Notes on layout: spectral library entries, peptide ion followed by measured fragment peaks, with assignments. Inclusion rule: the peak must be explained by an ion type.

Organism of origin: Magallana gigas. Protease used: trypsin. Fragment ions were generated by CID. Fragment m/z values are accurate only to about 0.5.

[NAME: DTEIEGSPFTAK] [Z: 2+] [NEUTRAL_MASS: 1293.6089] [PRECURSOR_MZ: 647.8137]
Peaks
836.43, int 999 [y8]
638.85, int 977 [p-H2O(2+)]
707.44, int 905 [y7]
563.34, int 421 [y5]
588.32, int 402 [b5]
459.26, int 341 [b4]
949.48, int 335 [y9]
732.31, int 273 [b7]
346.06, int 190 [b3]
627.32, int 150 [b6-H2O]
818.50, int 148 [y8-H2O]
328.15, int 140 [b3-H2O]
570.34, int 135 [b5-H2O]
714.32, int 101 [b7-H2O]
976.45, int 87 [b9]
1148.46, int 87 [b11]
539.81, int 83 [y10(2+)]
708.45, int 81 [y7 M+1]
319.28, int 80 [y3]
441.35, int 73 [b4-H2O]
1078.63, int 71 [y10]
632.42, int 69 [y6-H2O]
1077.46, int 63 [b10]
431.33, int 57 [a4]
628.36, int 57 [b6-H2O M+1]
END
Confidence: firm

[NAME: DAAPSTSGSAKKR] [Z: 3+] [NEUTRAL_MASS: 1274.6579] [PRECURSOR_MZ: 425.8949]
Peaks
545.42, int 999 [y11(2+)]
159.11, int 90 [a2]
187.08, int 86 [b2]
509.84, int 65 [y10(2+)]
543.20, int 62 [b6]
367.32, int 22 [y7(2+)]
175.05, int 22 [y1]
544.08, int 18 [b6 M+1]
END
Confidence: good

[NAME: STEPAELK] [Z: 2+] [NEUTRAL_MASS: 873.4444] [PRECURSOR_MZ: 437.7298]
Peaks
428.75, int 999 [p-H2O(2+)]
686.40, int 378 [y6]
557.29, int 337 [y5]
429.45, int 130 [p-NH3(2+)]
300.14, int 99 [b3-H2O]
189.14, int 93 [b2]
260.29, int 46 [y2]
615.27, int 44 [b6]
318.13, int 36 [b3]
171.19, int 34 [b2-H2O]
161.18, int 23 [a2]
343.68, int 22 [y6(2+)]
597.28, int 21 [b6-H2O]
415.15, int 21 [b4]
687.50, int 18 [y6 M+1]
558.40, int 11 [y5 M+1]
END
Confidence: firm

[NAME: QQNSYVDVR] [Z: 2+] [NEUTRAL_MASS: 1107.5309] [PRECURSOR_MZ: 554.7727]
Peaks
546.00, int 999 [p-H2O(2+)]
274.26, int 118 [y2]
389.30, int 111 [y3]
488.37, int 94 [y4]
651.42, int 83 [y5]
817.40, int 70 [b7-H2O]
441.17, int 49 [b4-NH3]
738.54, int 44 [y6]
835.35, int 37 [b7]
852.50, int 28 [y7]
175.15, int 21 [y1]
489.30, int 20 [y4 M+1]
END
Confidence: firm

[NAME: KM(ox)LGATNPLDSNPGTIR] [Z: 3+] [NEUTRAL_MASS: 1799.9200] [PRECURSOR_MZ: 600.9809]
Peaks
543.41, int 999 [y5]
629.96, int 961 [b12(2+)]
621.07, int 475 [b12-H2O(2+)]
859.49, int 425 [y8]
529.39, int 376 [b10(2+)]
471.87, int 311 [b9(2+)]
583.49, int 262 [y11-H2O(2+)]
732.36, int 261 [b7]
535.42, int 235 [y10(2+)]
592.14, int 234 [y11(2+)]
744.45, int 233 [y7]
842.49, int 149 [y8-NH3]
572.90, int 122 [b11(2+)]
415.30, int 119 [b8(2+)]
463.02, int 112 [b9-H2O(2+)]
272.25, int 107 [y5(2+)]
657.53, int 105 [y6]
757.53, int 98 [b15(2+)]
841.49, int 87 [y8-H2O]
678.48, int 85 [y13(2+) or b13(2+)]
813.99, int 81 [b16(2+)]
727.44, int 71 [y7-NH3]
563.97, int 63 [b11-H2O(2+)]
544.46, int 63 [y5 M+1]
520.34, int 47 [b10-H2O(2+)]
748.54, int 46 [b15-H2O(2+)]
715.38, int 45 [b7-NH3]
517.44, int 42 [b5]
1258.60, int 41 [b12]
860.59, int 34 [y8 M+1]
733.45, int 33 [b7 M+1]
END
Confidence: firm